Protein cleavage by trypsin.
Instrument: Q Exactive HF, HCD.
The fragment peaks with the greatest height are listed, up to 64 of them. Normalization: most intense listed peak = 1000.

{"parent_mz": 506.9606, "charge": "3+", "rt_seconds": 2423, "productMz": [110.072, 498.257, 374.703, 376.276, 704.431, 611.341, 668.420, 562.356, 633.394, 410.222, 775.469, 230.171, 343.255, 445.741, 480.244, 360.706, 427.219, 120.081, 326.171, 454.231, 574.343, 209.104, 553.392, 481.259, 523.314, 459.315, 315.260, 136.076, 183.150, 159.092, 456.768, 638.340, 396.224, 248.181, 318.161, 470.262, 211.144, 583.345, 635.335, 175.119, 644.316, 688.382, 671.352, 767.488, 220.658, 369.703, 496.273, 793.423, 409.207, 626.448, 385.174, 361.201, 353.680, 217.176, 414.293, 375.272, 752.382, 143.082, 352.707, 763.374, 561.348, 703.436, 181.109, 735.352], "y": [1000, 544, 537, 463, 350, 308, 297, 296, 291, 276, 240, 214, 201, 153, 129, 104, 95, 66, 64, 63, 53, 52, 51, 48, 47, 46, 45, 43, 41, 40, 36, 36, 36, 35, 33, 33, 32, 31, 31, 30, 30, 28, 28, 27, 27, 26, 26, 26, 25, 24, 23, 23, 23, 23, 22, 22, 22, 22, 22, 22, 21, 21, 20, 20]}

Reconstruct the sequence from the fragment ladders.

Since the precursor at m/z 506.9606 has charge 3+, its neutral mass is 1517.860 Da.

y-ion series, C-terminus onward, starting at 19.018 (water plus a proton):
y1 376.276: +357.258 = K(+229.16)
y2 523.314: +147.038 = M(+15.99)
y3 638.340: +115.026 = D
y4 752.382: +114.042 = N
MH+ minus the last y ion: 766.49 = a gap, not read here

With a proton (1.007) as the starting point, the b ladder from the N-terminus reads:
b1 343.255: +342.248 = L/I with the terminal +229.16
b3 553.392: +210.137 = a mass that would fit L/I + P
b4 668.420: +115.028 = D
b5 767.488: +99.068 = V

Sequence with mass gaps: [TMT6plex]-L<210.137>DVNDM[Oxidation]K[TMT6plex]. L is written for L/I.

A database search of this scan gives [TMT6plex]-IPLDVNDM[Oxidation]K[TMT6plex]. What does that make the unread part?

PL accounts for the 210.137 gap (calc. 210.137).
The whole peptide comes to 1517.853 Da, against 1517.860 measured.

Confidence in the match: 0.99
Peak assignments: 230.17 cleaved tag, 315.26 a1+, 343.26 b1+, 376.28 y1+, 459.32 y2-CH4SO+, 523.31 y2+, 553.39 b3+, 574.34 y3-CH4SO+, 638.34 y3+, 668.42 b4+, 688.38 y4-CH4SO+, 735.35 y4-NH3+, 752.38 y4+, 767.49 b5+